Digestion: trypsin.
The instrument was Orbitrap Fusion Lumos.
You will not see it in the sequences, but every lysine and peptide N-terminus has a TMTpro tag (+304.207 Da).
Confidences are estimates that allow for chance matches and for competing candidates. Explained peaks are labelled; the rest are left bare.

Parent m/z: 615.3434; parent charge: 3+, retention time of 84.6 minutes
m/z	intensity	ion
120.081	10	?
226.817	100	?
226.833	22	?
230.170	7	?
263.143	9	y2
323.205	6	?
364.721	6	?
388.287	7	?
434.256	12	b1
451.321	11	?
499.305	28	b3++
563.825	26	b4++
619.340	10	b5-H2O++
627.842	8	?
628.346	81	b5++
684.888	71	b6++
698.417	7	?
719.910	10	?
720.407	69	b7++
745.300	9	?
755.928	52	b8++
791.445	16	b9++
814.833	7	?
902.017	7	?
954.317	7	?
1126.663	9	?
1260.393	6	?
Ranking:
- EMKEELAAALM, probability 0.99
Mods: only the fixed ones
Molecular formula: C68[13C]14H140N14[15N]4O24S2
Error: +0.2 ppm
Matched intensity: 61%
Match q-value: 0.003
Order taken from the database: M2-K3, L10-M11